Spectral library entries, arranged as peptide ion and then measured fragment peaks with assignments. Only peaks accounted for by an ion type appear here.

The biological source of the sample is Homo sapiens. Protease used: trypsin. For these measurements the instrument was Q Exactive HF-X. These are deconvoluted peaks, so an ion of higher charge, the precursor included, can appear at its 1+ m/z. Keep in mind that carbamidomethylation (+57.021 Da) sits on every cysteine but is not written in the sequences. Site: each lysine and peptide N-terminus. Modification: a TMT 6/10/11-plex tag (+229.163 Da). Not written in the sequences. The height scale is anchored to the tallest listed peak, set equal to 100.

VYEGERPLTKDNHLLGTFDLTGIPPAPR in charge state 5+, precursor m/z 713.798
110.072	6	H immonium
120.081	4	F immonium
220.635	4	y4++
230.171	5	cleaved tag
255.146	7	y2-NH3+
266.151	4	internal-PPA
272.173	4	y2+
329.239	3	b1+
440.263	24	y4+
520.289	6	y5-NH3+
537.316	100	y5+
707.422	10	y7+
808.469	5	y8+
963.512	3	b6+
1746.984	25	b11+
1843.987	3	b12-NH3+
1861.026	26	b12+
1970.090	20	a13+
1981.066	5	b13-NH3+
1998.086	49	b13+
2083.175	13	a14+
2111.171	30	b14+
2224.256	19	b15+
2281.277	11	b16+
2354.331	4	a17+
2364.314	20	b17-H2O+
2382.325	8	b17+
2501.402	3	a18+
2529.396	4	b18+
2627.406	12	b19-NH3+
2644.421	92	b19+
2757.507	4	b20+
2841.546	6	b21-NH3+
2898.565	3	b22-NH3+
2915.574	7	b22+
Chance of being right: 0.99

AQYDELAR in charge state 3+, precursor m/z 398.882
102.055	8	E immonium
112.087	3	R-NH3 immonium
136.076	100	Y immonium
157.134	2	internal-LA-CO
158.093	12	y1-NH3+
175.120	35	y1+
185.129	2	internal-LA
217.083	4	internal-DE-CO
229.130	13	y2-NH3+
230.171	22	cleaved tag
245.078	9	internal-DE
246.157	30	y2+
273.213	15	a1+
279.098	4	internal-YD
301.208	53	b1+
342.215	3	y3-NH3+
359.241	26	y3+
401.272	16	a2+
412.240	4	b2-NH3+
429.267	70	b2+
470.274	11	y4-H2O+
488.284	25	y4+
564.336	6	a3+
575.304	6	b3-NH3+
592.331	6	b3+
603.312	14	y5+
690.331	3	b4-NH3+
707.358	10	b4+
Chance of being right: 0.99